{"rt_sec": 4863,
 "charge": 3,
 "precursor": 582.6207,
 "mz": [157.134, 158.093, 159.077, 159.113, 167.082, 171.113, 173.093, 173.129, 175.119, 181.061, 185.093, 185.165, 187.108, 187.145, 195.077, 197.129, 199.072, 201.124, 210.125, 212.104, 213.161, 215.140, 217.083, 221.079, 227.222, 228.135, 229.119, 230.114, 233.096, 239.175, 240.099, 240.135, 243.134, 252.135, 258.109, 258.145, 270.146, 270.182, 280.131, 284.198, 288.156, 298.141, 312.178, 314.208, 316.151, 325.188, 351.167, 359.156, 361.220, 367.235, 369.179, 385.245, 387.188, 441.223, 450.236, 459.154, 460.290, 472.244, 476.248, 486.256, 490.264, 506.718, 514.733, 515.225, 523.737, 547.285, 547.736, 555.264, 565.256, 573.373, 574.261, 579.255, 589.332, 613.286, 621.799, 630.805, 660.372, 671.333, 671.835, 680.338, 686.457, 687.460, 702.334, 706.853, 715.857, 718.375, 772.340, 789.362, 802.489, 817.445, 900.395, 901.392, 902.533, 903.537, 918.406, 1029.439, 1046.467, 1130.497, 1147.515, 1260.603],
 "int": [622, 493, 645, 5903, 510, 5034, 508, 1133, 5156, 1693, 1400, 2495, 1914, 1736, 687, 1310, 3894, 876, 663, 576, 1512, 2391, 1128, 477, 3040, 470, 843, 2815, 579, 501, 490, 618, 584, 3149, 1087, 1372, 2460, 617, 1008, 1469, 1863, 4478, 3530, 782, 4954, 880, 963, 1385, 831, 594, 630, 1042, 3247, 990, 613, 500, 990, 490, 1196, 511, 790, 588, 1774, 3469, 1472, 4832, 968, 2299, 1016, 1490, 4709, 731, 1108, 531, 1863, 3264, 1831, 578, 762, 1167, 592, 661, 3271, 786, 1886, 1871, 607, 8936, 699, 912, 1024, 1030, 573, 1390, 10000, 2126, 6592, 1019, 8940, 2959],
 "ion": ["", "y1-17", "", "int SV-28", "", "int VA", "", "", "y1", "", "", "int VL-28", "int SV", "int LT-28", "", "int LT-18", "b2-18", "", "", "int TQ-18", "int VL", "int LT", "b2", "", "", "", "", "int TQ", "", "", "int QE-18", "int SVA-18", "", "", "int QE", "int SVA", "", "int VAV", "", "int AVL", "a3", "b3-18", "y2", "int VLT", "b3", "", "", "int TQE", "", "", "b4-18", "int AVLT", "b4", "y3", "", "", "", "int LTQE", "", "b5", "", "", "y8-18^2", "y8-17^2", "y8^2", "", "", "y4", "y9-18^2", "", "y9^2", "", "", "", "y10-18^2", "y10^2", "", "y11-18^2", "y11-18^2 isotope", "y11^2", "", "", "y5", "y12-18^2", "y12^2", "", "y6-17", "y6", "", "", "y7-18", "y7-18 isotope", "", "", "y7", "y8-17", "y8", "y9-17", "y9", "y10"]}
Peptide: (ac)-SSVAVLTQESFNEHR 0.99
Modified residues: acetylation on the N-terminus
Formula: C74H116N22O27
Share of listed intensity explained: 74%
Bond coverage: 13 of 14
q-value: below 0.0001
Species: Danio rerio
Observed mass: 1744.840 Da
Order not shown by the fragments: S1-S2

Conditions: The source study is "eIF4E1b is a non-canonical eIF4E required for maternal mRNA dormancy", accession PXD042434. The sample under study is from Danio rerio. Proteolysis was carried out with trypsin. Precursor fragmentation: HCD.